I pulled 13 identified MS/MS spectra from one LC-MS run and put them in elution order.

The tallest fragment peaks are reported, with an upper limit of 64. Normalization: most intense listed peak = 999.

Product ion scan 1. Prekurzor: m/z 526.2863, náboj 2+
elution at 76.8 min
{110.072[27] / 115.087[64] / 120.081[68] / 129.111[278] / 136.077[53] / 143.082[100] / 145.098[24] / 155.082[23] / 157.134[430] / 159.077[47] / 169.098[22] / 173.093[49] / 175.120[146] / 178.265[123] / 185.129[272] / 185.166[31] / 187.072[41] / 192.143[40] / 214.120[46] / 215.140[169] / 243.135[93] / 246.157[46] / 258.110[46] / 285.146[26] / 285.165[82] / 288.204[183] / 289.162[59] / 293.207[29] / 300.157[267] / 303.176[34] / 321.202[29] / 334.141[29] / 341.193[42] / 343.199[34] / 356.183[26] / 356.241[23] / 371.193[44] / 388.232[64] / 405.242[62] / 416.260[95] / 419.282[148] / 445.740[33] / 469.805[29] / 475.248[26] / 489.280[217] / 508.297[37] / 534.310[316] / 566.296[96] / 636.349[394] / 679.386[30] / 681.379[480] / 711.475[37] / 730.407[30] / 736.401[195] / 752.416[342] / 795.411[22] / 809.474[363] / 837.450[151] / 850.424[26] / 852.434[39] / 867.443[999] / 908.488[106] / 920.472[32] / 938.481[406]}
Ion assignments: 175.120 y1, 288.204 y2, 566.296 y4, 679.386 y5, 736.401 y6, 837.450 y7, 908.488 y8, 143.082 b2, 214.120 b3, 445.740 y8-H2O 2+, 115.087 a2, 136.077 Y immonium
Interpretation: AAATGIYDIR picked at isotope +1
Probability: 0.99

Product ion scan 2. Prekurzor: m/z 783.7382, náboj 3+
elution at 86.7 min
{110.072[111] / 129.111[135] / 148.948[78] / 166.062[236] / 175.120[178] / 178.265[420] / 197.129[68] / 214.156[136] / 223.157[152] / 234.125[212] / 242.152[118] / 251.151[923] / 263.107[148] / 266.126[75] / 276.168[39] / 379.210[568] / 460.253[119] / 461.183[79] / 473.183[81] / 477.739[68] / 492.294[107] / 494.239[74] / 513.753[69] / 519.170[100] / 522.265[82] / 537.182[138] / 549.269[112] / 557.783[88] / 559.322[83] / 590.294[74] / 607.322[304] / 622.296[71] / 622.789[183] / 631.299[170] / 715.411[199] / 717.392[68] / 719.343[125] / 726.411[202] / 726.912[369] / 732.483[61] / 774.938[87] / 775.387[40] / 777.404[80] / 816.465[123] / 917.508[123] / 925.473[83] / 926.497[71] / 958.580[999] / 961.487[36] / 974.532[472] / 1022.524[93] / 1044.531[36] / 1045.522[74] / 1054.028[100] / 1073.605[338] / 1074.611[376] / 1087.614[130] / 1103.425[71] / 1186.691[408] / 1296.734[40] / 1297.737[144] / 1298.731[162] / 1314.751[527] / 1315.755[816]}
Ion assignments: 175.120 y1, 276.168 y2, 460.253 y4, 559.322 y5, 715.411 y7, 816.465 y8, 917.508 y9, 974.532 y10, 1087.614 y11, 925.473 y19 2+, 1054.028 y21 2+, 242.152 b2, 522.265 b10 2+, 557.783 b11 2+, 631.299 b12 2+, 1045.522 y21-NH3 2+, 477.739 b9-H2O 2+, 513.753 b10-NH3 2+, 549.269 b11-NH3 2+, 622.296 b12-H2O 2+, 622.789 b12-NH3 2+, 214.156 a2, 777.404 parent-H2O 3+, 266.126 int HAG, 110.072 H immonium
Interpretation: QIWAHAGHAAAM[Oxidation]IGTTGVVSPTR picked at isotope +1
Probability: 0.99

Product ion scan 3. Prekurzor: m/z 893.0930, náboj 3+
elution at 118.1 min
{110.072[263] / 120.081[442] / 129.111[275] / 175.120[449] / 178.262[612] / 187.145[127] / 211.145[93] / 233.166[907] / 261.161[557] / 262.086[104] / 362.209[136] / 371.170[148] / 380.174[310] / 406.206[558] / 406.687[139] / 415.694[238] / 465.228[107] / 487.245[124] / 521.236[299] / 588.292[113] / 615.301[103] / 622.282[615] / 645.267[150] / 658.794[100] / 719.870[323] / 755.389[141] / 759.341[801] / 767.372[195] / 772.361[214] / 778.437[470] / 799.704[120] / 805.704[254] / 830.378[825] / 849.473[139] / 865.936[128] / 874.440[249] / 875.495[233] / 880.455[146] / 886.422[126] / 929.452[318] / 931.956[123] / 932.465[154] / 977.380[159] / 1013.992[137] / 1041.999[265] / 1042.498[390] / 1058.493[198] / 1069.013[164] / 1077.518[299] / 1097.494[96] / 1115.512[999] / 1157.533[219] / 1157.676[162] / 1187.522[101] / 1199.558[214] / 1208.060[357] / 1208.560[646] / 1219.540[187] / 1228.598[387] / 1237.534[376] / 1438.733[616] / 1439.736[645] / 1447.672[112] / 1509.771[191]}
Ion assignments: 175.120 y1, 406.206 y4, 521.236 y5, 622.282 y6, 759.341 y7, 380.174 y7 2+, 830.378 y8, 415.694 y8 2+, 929.452 y9, 465.228 y9 2+, 1058.493 y10, 1115.512 y11, 1228.598 y12, 1438.733 y14, 719.870 y14 2+, 1509.771 y15, 755.389 y15 2+, 874.440 y17 2+, 931.956 y18 2+, 1041.999 y20 2+, 1077.518 y21 2+, 1157.533 y22 2+, 1208.060 y23 2+, 805.704 y23 3+, 261.161 b2, 362.209 b3, 1237.534 b11, 1447.672 b13, 371.170 y7-H2O 2+, 406.687 y8-H2O 2+, 1097.494 y11-H2O, 865.936 y17-NH3 2+, 658.794 b12-H2O 2+, 1069.013 b20-H2O 2+, 233.166 a2, 886.422 parent-H2O 3+, 211.145 int PL, 262.086 int TC[Carbamidomethyl], 110.072 H immonium, 120.081 F immonium, 932.465 y18 2+ isotope, 1042.498 y20 2+ isotope, 1208.560 y23 2+ isotope, 1439.736 y14 isotope
Interpretation: FLTC[Carbamidomethyl]AGYDHTAPLLGEVAHTDSSGR picked at isotope +2
Probability: 0.99

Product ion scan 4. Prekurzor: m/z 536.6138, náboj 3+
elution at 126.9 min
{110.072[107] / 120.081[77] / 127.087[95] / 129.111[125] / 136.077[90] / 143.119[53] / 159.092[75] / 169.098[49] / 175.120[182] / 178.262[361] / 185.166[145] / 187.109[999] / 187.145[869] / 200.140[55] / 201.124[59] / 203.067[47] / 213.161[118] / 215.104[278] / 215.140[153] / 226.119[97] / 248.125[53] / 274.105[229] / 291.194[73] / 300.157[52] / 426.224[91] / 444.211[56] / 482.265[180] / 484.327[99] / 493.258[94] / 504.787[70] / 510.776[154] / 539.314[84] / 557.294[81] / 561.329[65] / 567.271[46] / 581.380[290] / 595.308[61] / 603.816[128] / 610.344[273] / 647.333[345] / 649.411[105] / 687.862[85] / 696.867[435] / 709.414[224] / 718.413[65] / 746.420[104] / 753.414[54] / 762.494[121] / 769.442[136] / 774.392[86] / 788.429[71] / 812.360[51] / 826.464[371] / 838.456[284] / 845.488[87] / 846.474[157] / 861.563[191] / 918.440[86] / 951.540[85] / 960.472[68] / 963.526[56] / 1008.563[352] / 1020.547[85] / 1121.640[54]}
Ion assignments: 175.120 y1, 484.327 y4, 581.380 y5, 291.194 y5 2+, 769.442 y7, 826.464 y8, 963.526 y9, 482.265 y9 2+, 1020.547 y10, 510.776 y10 2+, 603.816 y11 2+, 647.333 y12 2+, 696.867 y13 2+, 215.104 b2, 595.308 y11-NH3 2+, 687.862 y13-H2O 2+, 187.109 a2, 185.166 int VL-CO, 213.161 int VL, 110.072 H immonium, 159.092 W immonium
Interpretation: DVVSWGHGGMPPVLR picked at isotope +1
Probability: 0.99

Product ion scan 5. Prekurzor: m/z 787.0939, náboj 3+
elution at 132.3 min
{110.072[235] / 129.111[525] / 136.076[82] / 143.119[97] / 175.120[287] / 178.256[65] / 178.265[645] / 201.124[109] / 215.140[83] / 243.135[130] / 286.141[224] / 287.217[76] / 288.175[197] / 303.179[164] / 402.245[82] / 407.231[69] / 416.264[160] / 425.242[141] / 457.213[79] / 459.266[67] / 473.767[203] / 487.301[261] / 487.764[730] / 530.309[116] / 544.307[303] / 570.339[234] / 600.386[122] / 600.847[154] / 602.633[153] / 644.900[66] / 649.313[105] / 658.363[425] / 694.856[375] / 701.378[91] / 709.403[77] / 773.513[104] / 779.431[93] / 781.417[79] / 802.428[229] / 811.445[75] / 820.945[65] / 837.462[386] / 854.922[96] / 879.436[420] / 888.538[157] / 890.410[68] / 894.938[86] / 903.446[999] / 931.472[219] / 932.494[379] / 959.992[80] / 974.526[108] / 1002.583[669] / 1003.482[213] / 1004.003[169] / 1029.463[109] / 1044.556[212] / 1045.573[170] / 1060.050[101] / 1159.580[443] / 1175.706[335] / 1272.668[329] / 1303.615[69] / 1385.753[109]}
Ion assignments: 175.120 y1, 570.339 y5, 701.378 y6, 802.428 y7, 931.472 y8, 1044.556 y9, 1159.580 y10, 1272.668 y11, 1385.753 y12, 709.403 b7, 837.462 b9, 974.526 b10, 487.764 b10 2+, 544.307 b11 2+, 600.847 b12 2+, 658.363 b13 2+, 779.431 b15 2+, 903.446 y17-NH3 2+, 820.945 b16-H2O 2+, 781.417 parent-NH3 3+, 215.140 int LE-CO, 243.135 int LE, 110.072 H immonium
Interpretation: LIRPGGN[Deamidated]GAHLIDLETMPNIAR
Probability: 0.85
Precursor mass error: +5.1 ppm

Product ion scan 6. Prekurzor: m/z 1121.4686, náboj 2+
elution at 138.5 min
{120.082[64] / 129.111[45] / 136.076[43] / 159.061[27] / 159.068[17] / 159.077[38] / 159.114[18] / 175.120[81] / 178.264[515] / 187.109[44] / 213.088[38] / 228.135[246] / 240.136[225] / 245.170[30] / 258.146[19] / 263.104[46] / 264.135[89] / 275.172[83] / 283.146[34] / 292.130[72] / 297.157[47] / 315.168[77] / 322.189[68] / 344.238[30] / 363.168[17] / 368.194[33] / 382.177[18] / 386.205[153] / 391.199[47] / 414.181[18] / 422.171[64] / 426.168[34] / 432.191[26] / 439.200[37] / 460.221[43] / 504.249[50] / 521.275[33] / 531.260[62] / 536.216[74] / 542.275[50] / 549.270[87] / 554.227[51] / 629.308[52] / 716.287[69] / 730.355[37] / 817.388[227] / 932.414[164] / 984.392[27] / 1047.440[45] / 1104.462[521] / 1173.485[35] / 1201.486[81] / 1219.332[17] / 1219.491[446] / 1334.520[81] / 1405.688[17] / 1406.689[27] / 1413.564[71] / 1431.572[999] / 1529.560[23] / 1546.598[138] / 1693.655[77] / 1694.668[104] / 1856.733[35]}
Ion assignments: 175.120 y1, 322.189 y2, 542.275 y4, 629.308 y5, 730.355 y6, 817.388 y7, 932.414 y8, 1047.440 y9, 1104.462 y10, 1219.491 y11, 1334.520 y12, 1431.572 y13, 716.287 y13 2+, 1546.598 y14, 1693.655 y15, 1856.733 y16, 159.077 b2, 258.146 b3, 386.205 b4, 549.270 b5, 1201.486 y11-H2O, 1413.564 y13-H2O, 1529.560 y14-NH3, 984.392 y17-NH3 2+, 240.136 b3-H2O, 368.194 b4-H2O, 531.260 b5-H2O, 521.275 a5, 159.114 int SV-CO, 187.109 int SV, 213.088 int DP, 228.135 int VQ, 263.104 int FD, 264.135 int QY-CO, 292.130 int QY, 297.157 int SVQ-H2O, 315.168 int SVQ, 391.199 int VQY, 426.168 int YFD, 439.200 int QYF, 554.227 int QYFD, 120.082 F immonium, 136.076 Y immonium, 1694.668 y15 isotope
Interpretation: ASVQYFDPDN[Deamidated]GDDSTSGYFR
Probability: 0.99
Precursor mass error: +4.1 ppm

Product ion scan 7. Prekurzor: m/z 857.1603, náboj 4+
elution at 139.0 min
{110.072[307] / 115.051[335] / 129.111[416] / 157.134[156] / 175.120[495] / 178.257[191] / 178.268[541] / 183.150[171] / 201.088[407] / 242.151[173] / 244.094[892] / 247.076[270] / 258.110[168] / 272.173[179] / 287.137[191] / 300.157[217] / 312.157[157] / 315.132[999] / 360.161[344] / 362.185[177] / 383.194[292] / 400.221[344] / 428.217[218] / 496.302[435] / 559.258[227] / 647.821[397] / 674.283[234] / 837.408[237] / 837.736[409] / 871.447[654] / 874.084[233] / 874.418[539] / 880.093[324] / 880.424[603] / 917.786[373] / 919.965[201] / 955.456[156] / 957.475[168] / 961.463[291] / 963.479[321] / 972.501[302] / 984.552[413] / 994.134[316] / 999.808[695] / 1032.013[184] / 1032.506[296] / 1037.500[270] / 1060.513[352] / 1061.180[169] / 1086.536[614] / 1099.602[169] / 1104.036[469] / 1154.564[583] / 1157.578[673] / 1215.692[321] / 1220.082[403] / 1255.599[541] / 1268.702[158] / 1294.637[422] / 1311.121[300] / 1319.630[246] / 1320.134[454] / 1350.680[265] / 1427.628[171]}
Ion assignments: 175.120 y1, 496.302 y4, 871.447 y7, 972.501 y8, 1086.536 y9, 1157.578 y10, 1294.637 y11, 647.821 y11 2+, 919.965 y17 2+, 963.479 y18 2+, 1032.013 y19 2+, 1060.513 y20 2+, 1104.036 y21 2+, 1154.564 y22 2+, 1220.082 y23 2+, 1255.599 y24 2+, 837.408 y24 3+, 1319.630 y25 2+, 880.093 y25 3+, 917.786 y26 3+, 961.463 y27 3+, 999.808 y28 3+, 1037.500 y29 3+, 1061.180 y30 3+, 115.051 b2, 244.094 b3, 315.132 b4, 428.217 b5, 674.283 b7, 1311.121 y25-NH3 2+, 287.137 a4, 400.221 a5, 201.088 int EA, 242.151 int IQ, 247.076 int DM, 258.110 int GEA, 300.157 int ALD, 360.161 int LDM, 110.072 H immonium, 837.736 y24 3+ isotope, 880.424 y25 3+ isotope, 1032.506 y19 2+ isotope, 1320.134 y25 2+ isotope
Interpretation: GGEALDMIQAMTSGHSGSLSTVHANTPYDALHR picked at isotope +1
Probability: 0.99

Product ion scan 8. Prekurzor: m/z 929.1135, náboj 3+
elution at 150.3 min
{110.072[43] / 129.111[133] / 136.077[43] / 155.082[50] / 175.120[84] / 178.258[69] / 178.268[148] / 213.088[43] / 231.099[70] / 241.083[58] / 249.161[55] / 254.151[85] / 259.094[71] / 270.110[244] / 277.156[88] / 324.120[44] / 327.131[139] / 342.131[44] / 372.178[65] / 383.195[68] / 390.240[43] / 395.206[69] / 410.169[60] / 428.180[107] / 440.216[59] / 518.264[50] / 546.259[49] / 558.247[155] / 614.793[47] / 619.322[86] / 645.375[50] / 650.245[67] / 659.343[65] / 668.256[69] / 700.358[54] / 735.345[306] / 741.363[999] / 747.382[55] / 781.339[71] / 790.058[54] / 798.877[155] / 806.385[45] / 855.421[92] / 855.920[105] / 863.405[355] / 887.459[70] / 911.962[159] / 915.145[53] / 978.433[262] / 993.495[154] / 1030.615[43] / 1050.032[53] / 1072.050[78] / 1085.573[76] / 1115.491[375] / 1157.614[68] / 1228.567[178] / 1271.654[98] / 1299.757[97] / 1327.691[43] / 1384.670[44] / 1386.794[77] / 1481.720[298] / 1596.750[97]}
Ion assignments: 175.120 y1, 395.206 y3, 735.345 y7, 806.385 y8, 863.405 y9, 978.433 y10, 1115.491 y11, 558.247 y11 2+, 1228.567 y12, 614.793 y12 2+, 1384.670 y14, 1481.720 y15, 741.363 y15 2+, 1596.750 y16, 798.877 y16 2+, 855.421 y17 2+, 911.962 y18 2+, 993.495 y19 2+, 1050.032 y20 2+, 259.094 b2, 241.083 b2-H2O, 342.131 b3-H2O, 668.256 b7-H2O, 781.339 b8-H2O, 231.099 a2, 155.082 int GP, 213.088 int DP, 249.161 int LY-CO, 254.151 int PGV, 270.110 int PGD, 277.156 int LY, 327.131 int GPGD, 383.195 int PGDL, 390.240 int LYL, 546.259 int PGDLY, 619.322 int PGVIHD, 659.343 int PGDLYL, 110.072 H immonium, 136.077 Y immonium, 855.920 y17 2+ isotope
Interpretation: EETGPGDLYLIDPGVIHDGAPGGEGYR picked at isotope +1
Probability: 0.99

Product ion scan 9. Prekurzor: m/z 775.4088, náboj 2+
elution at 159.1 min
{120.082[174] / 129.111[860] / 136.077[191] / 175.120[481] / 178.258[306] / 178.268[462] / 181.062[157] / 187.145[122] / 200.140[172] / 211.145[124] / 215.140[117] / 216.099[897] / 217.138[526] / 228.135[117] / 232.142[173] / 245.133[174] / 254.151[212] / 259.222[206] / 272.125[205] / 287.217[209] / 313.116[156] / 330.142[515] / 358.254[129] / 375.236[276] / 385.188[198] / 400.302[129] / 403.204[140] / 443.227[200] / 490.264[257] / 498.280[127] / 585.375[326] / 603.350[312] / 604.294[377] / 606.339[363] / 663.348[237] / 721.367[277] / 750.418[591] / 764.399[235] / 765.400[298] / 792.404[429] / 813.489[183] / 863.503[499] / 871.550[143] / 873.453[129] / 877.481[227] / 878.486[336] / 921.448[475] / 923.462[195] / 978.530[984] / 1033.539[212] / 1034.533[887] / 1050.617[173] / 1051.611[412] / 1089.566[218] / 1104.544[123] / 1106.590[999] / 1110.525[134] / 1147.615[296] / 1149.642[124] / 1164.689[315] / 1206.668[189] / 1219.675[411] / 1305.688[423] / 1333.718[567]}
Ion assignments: 175.120 y1, 232.142 y2, 606.339 y5, 721.367 y6, 792.404 y7, 921.448 y8, 1034.533 y9, 1147.615 y10, 1305.688 y12, 245.133 b2, 403.204 b4, 498.280 b5-H2O, 217.138 a2, 120.082 F immonium
Interpretation: MIGTILEAN[Deamidated]NFLGR
Probability: 0.98
Precursor mass error: +3.9 ppm

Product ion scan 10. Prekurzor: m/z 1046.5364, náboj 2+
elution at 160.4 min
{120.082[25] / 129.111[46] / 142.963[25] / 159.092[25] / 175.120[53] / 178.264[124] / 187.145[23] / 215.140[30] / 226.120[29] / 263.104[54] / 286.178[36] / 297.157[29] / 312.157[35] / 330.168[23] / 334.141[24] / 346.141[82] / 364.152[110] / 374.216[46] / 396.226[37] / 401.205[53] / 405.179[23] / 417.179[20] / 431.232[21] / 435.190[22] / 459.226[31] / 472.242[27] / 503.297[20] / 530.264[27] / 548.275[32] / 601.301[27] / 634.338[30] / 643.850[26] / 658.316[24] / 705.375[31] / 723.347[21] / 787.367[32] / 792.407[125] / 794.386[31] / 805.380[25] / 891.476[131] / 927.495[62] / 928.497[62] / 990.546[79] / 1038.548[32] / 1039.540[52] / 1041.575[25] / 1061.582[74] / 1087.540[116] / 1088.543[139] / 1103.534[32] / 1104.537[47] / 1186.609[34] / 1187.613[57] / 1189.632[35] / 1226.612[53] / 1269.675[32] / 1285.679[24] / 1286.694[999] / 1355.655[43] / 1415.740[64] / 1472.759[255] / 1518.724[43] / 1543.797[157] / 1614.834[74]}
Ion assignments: 175.120 y1, 503.297 y4, 634.338 y5, 705.375 y6, 792.407 y7, 891.476 y8, 990.546 y9, 1061.582 y10, 1189.632 y11, 1286.694 y12, 643.850 y12 2+, 1415.740 y13, 1472.759 y14, 1543.797 y15, 1614.834 y16, 263.104 b2, 364.152 b3, 548.275 b5, 805.380 b8, 1269.675 y12-NH3, 346.141 b3-H2O, 459.226 b4-H2O, 530.264 b5-H2O, 601.301 b6-H2O, 658.316 b7-H2O, 787.367 b8-H2O, 187.145 int TL-CO, 215.140 int TL, 226.120 int PQ, 286.178 int TLA, 297.157 int PQA, 312.157 int DTL-H2O, 330.168 int DTL, 396.226 int PQAV, 401.205 int DTLA, 120.082 F immonium
Interpretation: FDTLAAGEPQAVVSAMNTIR picked at isotope +1
Probability: 0.99

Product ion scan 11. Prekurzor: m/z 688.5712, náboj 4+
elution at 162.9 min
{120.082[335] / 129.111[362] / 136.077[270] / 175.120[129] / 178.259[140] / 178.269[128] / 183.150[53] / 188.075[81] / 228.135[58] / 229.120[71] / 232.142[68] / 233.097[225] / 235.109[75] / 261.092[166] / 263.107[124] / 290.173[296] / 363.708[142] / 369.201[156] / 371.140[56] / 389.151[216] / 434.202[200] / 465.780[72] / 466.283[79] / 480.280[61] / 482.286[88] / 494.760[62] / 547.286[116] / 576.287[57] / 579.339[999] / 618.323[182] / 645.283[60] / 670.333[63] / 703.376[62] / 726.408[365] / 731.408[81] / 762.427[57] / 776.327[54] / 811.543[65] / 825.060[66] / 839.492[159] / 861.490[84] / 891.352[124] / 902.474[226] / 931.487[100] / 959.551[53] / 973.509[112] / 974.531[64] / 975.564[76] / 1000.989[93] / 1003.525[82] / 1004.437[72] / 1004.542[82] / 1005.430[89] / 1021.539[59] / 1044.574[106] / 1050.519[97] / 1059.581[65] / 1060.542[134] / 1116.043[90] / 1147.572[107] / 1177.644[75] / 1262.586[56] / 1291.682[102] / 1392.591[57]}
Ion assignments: 175.120 y1, 232.142 y2, 369.201 y3, 482.286 y4, 579.339 y5, 290.173 y5 2+, 726.408 y6, 363.708 y6 2+, 839.492 y7, 1059.581 y9, 1000.989 y18 2+, 1050.519 y19 2+, 1116.043 y20 2+, 261.092 b2, 389.151 b3, 371.140 b3-H2O, 233.097 a2, 120.082 F immonium, 136.077 Y immonium
Interpretation: MEQMMVDAFGHGLEDGYLFPIHGR picked at isotope +1
Probability: 0.99

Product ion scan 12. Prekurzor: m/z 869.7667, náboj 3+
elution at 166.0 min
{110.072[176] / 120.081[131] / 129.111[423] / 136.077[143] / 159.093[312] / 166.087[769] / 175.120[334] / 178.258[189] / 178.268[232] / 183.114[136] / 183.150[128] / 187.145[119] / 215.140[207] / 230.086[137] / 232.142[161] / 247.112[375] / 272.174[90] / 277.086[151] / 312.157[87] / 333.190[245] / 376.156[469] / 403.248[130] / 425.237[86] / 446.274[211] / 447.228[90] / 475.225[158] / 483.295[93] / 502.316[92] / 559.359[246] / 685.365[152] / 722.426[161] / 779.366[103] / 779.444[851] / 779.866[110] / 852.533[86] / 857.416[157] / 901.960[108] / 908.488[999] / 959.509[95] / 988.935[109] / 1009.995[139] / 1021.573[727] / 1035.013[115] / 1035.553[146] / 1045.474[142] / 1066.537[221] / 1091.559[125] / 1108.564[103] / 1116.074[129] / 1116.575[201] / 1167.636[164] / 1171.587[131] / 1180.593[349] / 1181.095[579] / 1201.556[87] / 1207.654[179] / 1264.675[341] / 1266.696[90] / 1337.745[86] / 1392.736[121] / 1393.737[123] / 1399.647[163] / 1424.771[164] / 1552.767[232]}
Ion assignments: 175.120 y1, 232.142 y2, 333.190 y3, 446.274 y4, 559.359 y5, 722.426 y6, 779.444 y7, 908.488 y8, 1021.573 y9, 1207.654 y10, 1264.675 y11, 1392.736 y12, 1552.767 y13, 901.960 y15 2+, 1009.995 y17 2+, 1066.537 y18 2+, 1116.074 y19 2+, 1180.593 y20 2+, 247.112 b2, 376.156 b3, 475.225 b4, 1399.647 b12, 1171.587 y20-H2O 2+, 183.114 b2-CH4SO, 312.157 b3-CH4SO, 447.228 a4, 187.145 int LT-CO, 215.140 int LT, 277.086 int M[Oxidation]E, 110.072 H immonium, 136.077 Y immonium, 159.093 W immonium, 1116.575 y19 2+ isotope, 1181.095 y20 2+ isotope, 1393.737 y12 isotope
Interpretation: VM[Oxidation]EVLSEHLC[Carbamidomethyl]QGWLEGYLLTGR picked at isotope +1
Probability: 0.99

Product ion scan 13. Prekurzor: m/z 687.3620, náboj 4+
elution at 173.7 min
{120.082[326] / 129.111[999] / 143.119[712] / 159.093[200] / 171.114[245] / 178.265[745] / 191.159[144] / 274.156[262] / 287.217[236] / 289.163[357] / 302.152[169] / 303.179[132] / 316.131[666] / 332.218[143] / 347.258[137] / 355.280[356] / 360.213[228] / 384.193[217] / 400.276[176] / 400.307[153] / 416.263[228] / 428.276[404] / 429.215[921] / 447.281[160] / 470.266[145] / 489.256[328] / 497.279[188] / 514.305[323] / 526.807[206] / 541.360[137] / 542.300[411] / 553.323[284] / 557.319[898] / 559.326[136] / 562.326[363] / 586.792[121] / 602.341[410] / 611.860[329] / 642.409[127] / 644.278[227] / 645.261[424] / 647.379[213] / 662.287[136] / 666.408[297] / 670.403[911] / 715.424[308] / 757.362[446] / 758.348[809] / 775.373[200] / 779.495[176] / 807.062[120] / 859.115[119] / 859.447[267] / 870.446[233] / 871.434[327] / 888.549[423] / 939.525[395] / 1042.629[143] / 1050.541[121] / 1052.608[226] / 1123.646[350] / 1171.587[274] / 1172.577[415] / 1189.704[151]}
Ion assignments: 303.179 y3, 416.263 y4, 553.323 y5, 666.408 y6, 779.495 y7, 939.525 y8, 470.266 y8 2+, 1052.608 y9, 526.807 y9 2+, 1123.646 y10, 562.326 y10 2+, 611.860 y11 2+, 647.379 y12 2+, 859.115 y25 3+, 171.114 b2, 1050.541 b11, 143.119 a2, 120.082 F immonium, 859.447 y25 3+ isotope
Interpretation: GLGPALHFAADADDTAVALC[Carbamidomethyl]ILHLAGR picked at isotope +1
Probability: 0.90

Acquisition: Sample species: Rhizobium etli CFN 42. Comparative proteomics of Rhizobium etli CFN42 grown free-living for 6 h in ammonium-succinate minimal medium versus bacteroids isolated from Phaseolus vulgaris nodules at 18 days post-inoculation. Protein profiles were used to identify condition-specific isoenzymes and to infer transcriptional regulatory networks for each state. Peptides were generated by digestion with trypsin. Instrument: LTQ; fragmentation: HCD.